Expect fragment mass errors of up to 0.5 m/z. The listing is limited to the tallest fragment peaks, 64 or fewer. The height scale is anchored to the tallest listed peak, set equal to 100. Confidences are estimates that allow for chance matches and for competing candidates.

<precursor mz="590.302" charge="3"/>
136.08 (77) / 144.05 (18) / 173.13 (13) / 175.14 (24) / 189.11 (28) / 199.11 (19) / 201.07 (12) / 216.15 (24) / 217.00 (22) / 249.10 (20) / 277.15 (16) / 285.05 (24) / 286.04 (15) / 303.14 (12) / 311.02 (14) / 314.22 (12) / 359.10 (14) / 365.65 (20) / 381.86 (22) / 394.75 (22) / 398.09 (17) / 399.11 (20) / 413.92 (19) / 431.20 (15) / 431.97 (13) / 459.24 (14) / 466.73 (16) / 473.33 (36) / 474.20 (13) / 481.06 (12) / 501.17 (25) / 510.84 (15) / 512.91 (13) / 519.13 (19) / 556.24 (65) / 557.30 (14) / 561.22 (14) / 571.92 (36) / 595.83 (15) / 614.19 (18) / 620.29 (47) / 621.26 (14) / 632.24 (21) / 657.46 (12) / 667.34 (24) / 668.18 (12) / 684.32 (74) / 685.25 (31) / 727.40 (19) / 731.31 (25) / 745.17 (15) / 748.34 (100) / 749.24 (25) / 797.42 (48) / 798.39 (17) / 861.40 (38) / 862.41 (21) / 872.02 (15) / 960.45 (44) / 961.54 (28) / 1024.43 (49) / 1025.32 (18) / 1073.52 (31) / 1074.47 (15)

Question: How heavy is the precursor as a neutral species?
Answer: The expression (m/z − 1.00728) × 3 evaluates to 1767.884 Da.

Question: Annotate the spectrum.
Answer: 175.14 [y(1) +R] | 359.10 [y(3) +AL] | 473.33 [y(4) +N] | 620.29 [y(5) +M(ox)] | 748.34 [y(6) +Q] | 861.40 [y(7) +L] | 431.20 [y(7)^2] | 1024.43 [y(8) +Y] | 512.91 [y(8)^2] | 519.13 [b(5)] | 632.24 [b(6) +I] | 731.31 [y(6)-17] | 501.17 [b(5)-18] | 189.11 [a(2)] | 136.08 [Imm-Y] | 474.20 [y(4) iso1] | 621.26 [y(5) iso1] | 749.24 [y(6) iso1] | 862.41 [y(7) iso1] | 1025.32 [y(8) iso1]

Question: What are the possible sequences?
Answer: DTSQSILYLQM(ox)NALR (confidence 99%)

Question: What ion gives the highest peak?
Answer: mz=748.34; ion=y(6); description=the last 6 residues (QMNALR), charge 1+

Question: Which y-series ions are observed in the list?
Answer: y1, y3, y4, y5, y6, y7 and y8.